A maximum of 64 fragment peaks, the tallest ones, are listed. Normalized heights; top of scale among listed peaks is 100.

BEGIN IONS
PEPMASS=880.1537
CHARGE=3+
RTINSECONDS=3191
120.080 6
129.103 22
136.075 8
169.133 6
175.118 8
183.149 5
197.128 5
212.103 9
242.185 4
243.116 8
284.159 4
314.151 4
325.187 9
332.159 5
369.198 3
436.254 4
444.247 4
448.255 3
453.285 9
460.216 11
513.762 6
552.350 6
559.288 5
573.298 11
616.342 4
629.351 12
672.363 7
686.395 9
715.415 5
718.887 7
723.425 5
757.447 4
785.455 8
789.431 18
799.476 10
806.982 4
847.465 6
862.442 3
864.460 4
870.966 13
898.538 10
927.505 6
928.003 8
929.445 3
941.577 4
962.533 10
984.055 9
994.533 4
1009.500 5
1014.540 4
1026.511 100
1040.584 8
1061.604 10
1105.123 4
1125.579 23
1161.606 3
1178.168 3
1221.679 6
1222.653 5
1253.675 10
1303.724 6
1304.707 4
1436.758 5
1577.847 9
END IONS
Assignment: VPSFQLILYPNLKVPANDFIGHR (prob. 0.99)
Modified residues: none | Precursor error: -1.5 ppm | Intensity explained: 72% | Precursor neutral mass: 2637.439 Da
Explained peaks:
  120.08 F immonium
  136.08 Y immonium
  169.13 a2
  175.12 y1
  197.13 b2
  212.10 PN internal
  242.19 LK internal
  284.16 b3
  314.15 PSF-H2O internal
  325.19 PNL internal
  332.16 PSF internal
  369.20 y3
  453.29 PNLK internal
  460.22 PSFQ internal
  513.76 y9^2+
  552.35 PNLKV internal
  559.29 b5
  629.35 y5
  672.36 b6
  757.45 b13^2+
  785.46 b7
  789.43 y14^2+
  806.98 b14^2+
  862.44 y15-NH3^2+
  870.97 y15^2+
  898.54 b8
  927.51 y16^2+
  928.00 y16^2+ 13C
  929.45 y8
  984.06 y17^2+
  1009.50 y9-NH3
  1026.51 y9
  1040.58 y18^2+
  1061.60 b9
  1125.58 y10
  1178.17 y20^2+
  1221.68 y21^2+
  1253.68 y11
  1577.85 y14

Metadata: Recorded for this sample: run type: standard. Fragmentation = HCD. No biological sample was used; the peptides were synthesised.